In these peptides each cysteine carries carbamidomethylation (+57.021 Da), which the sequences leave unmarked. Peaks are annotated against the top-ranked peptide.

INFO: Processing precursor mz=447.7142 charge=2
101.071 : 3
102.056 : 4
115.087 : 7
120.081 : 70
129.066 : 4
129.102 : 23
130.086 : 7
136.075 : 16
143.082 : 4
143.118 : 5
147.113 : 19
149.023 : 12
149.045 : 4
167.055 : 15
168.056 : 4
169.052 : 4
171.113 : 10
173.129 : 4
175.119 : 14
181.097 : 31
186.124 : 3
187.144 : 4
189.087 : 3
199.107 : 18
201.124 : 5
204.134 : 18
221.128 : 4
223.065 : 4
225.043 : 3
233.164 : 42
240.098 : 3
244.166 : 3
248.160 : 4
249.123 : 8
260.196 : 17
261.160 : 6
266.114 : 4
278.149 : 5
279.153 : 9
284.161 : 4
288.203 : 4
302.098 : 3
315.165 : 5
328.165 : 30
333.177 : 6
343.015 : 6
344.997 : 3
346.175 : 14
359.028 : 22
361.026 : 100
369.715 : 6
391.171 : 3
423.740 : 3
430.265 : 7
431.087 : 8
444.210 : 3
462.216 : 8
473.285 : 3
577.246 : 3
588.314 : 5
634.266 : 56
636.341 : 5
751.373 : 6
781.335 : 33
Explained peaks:
m/z 147.113: y1 +K
m/z 204.134: y2 +G
m/z 333.177: y3 +E
m/z 462.216: y4 +E
m/z 577.246: y5 +D
m/z 634.266: y6 +G
m/z 781.335: y7 +F
m/z 391.171: y7^2
m/z 261.160: b2 +LF
m/z 129.102: y1-H2O
m/z 130.086: y1-NH3
m/z 186.124: y2-H2O
m/z 315.165: y3-H2O
m/z 444.210: y4-H2O
m/z 233.164: a2
m/z 302.098: int. GDE
m/z 102.056: Imm-E
m/z 120.081: Imm-F
Candidate peptides:
- LFGDEEGK	99%
Modifications: none | Chemical formula: C39H59N9O15 | Mass error: +0.9 ppm | Bonds covered: 7 of 7 | Protein: Glycosyltransferase (AXG93_4510s1110, A0A176WDY9) | Residues: 496-503 | Stretches of unproven order: none

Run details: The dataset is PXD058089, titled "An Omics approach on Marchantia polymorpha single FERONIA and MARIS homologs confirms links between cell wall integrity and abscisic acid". Organism of origin: Marchantia polymorpha. Proteins were proteolysed with trypsin. Spectra were recorded on Q Exactive Plus using HCD fragmentation.